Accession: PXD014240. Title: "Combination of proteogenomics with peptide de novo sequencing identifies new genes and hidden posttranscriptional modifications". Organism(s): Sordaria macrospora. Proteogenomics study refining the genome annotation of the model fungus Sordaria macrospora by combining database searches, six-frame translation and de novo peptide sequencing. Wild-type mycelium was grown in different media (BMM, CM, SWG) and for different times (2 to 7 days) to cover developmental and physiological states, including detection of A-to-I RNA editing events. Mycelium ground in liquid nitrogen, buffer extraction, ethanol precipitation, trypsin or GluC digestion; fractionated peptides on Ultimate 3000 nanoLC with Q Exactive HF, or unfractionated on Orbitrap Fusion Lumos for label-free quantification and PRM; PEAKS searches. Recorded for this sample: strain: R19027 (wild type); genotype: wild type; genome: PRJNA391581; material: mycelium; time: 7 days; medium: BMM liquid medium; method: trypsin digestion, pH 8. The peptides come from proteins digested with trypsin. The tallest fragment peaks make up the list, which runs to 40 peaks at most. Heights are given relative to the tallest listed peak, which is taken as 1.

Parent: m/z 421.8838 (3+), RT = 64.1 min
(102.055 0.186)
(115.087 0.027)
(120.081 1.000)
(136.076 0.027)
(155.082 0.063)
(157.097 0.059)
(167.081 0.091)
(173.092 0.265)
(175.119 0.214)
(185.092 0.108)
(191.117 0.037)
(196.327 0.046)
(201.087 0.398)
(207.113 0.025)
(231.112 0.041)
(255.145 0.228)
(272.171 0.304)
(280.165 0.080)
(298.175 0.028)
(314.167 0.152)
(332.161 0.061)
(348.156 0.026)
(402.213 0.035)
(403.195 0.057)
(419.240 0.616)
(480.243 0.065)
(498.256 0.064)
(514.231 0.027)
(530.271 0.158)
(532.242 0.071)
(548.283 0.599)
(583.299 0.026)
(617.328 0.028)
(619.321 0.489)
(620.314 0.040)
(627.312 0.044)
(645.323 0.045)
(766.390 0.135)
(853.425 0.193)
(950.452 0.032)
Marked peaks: y1 +R 175.119, y2 +P 272.171, y3 +F 419.240, y4 +E 548.283, y5 +A 619.321, y6 +F 766.390, y7 +S 853.425, b2 +AE 201.087, b3 +L 314.167, b5 +PS 498.256, b6 +F 645.323, y2-NH3 255.145, y3-NH3 402.213, y4-H2O 530.271, b5-H2O 480.243, b6-H2O 627.312, a2 173.092, a6 617.328, int. PS-CO 157.097, int. PS-H2O 167.081, int. PS 185.092, int. LPS-H2O 280.165, int. LPS 298.175, int. PSF 332.161, int. FAE 348.156, int. PSFA 403.195, int. PSFAE 532.242, imm E 102.055, imm F 120.081
Peptide: AELPSFAEFPR 99%
Modified residues: none; Formula: C59H86N14O17; Mass error: +0.0 ppm; Bond coverage: 9 of 10; From protein: WW domain-containing protein (SMACR_12886, A0A8S8ZYV8); Protein positions: 667-677; Species: Sordaria macrospora; Measured neutral mass: 1262.630 Da; Residues the ladder does not order: A1-E2